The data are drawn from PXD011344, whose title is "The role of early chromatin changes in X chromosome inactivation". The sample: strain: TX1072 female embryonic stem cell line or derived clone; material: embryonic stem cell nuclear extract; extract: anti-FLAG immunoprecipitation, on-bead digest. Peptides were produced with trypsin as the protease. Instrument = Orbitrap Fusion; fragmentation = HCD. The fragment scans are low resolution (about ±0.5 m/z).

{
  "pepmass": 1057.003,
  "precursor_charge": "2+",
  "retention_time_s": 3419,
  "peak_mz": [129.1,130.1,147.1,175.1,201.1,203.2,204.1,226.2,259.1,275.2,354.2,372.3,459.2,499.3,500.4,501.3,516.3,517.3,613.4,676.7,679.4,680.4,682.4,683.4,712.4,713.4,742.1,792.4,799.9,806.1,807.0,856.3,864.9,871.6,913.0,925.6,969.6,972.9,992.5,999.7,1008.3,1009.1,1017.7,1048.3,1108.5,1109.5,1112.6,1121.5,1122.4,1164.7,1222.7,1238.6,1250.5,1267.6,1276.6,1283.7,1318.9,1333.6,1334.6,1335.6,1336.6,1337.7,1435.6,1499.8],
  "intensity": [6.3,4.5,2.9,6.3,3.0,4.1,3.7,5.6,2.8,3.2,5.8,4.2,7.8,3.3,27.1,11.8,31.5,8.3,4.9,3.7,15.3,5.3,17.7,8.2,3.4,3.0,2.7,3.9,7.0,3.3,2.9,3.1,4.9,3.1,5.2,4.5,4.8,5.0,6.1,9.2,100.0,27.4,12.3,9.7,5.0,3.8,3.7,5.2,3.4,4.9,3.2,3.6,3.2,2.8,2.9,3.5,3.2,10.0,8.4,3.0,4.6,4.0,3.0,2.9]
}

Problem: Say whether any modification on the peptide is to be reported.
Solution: Modified: yes (phosphorylation on S6).

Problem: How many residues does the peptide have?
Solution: 18 amino acid residues.

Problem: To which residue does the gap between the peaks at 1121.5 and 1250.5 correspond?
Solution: The spacing comes out at 129.0. That corresponds to glutamate (E), residue mass 129.0.

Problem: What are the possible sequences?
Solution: VFLRPS(ph)PEDEAIYGPNTK
Confidence: probable, 95%

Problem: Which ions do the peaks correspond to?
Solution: 129.1 y1-H2O | 147.1 y1 | 459.2 y4 | 516.3 y5 or b4 | 613.4 b5 | 679.4 y6 | 680.4 y6 iso1 | 682.4 b6-H3PO4 | 683.4 b6-H3PO4 iso1 | 792.4 y7 | 992.5 y9 | 1008.3 p-H3PO4++ | 1048.3 p-H2O++ | 1121.5 b9 | 1122.4 b9 iso1 | 1250.5 b10 | 1333.6 y12 | 1334.6 y12 iso1 | 1336.6 b12-H3PO4 | 1337.7 b12-H3PO4 iso1

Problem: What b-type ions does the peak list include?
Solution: b5, b9 and b10.

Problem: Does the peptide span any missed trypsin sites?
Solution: No missed sites.

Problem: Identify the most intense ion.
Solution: m/z 1008.3 = p-H3PO4++; the whole peptide after loss of phosphoric acid.